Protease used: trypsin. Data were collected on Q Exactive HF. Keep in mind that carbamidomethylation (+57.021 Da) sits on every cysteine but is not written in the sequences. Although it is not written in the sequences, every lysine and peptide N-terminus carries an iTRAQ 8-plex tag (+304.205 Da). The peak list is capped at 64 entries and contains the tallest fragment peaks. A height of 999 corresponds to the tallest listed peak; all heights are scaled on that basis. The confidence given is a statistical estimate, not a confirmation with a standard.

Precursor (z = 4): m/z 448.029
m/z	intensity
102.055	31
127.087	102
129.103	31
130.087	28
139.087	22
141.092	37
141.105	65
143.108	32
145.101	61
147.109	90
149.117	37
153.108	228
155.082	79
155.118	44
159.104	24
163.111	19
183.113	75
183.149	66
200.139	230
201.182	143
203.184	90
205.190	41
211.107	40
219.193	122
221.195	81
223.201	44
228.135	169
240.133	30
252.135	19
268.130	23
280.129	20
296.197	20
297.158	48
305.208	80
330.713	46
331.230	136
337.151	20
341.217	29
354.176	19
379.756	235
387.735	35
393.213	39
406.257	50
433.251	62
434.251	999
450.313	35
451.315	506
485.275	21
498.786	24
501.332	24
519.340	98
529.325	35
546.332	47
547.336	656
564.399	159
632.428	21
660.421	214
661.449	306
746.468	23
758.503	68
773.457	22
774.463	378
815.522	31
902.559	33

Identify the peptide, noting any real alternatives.
EILNISGPPLK (0.99)

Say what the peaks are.
434.251 [b1], 547.336 [b2], 451.315 [y1], 774.463 [b4], 661.449 [y3], 379.756 [y4^2+], 200.139 [int LN-CO], 660.421 [b3], 228.135 [int LN], 564.399 [y2], 331.230 [y3^2+], 127.087 [int GP-CO], 519.340 [a2], 305.208 [tag ion], 155.082 [int GP], 758.503 [y4], 406.257 [a1], 529.325 [b2-H2O], 902.559 [y6], 102.055 [imm(E)], 815.522 [y5], 341.217 [int ILN], 746.468 [a4], 632.428 [a3], 252.135 [int GPP]

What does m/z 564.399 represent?
The ion at m/z 564.399 is y2, corresponding to the last 2 residues (LK), charge 1+.

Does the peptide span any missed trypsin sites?
No missed sites.